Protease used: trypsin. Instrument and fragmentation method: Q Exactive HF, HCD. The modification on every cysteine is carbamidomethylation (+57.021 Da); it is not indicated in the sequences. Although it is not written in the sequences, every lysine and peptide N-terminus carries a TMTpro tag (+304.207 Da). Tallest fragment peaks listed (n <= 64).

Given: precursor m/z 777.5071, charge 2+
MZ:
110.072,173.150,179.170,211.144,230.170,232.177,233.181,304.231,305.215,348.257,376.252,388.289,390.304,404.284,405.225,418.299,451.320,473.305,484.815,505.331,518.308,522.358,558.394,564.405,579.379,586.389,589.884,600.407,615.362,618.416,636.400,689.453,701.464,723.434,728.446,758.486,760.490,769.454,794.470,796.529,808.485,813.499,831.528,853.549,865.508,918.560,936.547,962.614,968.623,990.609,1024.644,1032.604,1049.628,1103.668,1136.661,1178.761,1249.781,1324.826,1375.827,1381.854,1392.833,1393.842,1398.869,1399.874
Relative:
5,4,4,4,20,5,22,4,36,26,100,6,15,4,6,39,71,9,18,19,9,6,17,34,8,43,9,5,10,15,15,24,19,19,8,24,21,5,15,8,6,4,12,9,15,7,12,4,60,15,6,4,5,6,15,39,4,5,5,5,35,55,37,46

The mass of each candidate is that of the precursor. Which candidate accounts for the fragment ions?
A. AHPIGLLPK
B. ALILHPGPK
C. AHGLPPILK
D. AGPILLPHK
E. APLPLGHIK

E. Matching the b and y ions to the spectrum gives 6 for A, 5 for B, 7 for C, 5 for D and 14 for E.

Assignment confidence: 0.99
Peak assignments:
* 451.320 = y1
* 564.405 = y2
* 701.464 = y3
* 758.486 = y4
* 968.623 = y6
* 484.815 = y6++
* 1178.761 = y8
* 589.884 = y8++
* 376.252 = b1
* 473.305 = b2
* 586.389 = b3
* 796.529 = b5
* 853.549 = b6
* 990.609 = b7
* 348.257 = a1
* 558.394 = a3
* 962.614 = a7
* 211.144 = internal PL
* 405.225 = internal PLGH
* 518.308 = internal PLGHI
* 615.362 = internal PLPLGH
* 110.072 = Imm-H
* 305.215 = intact tag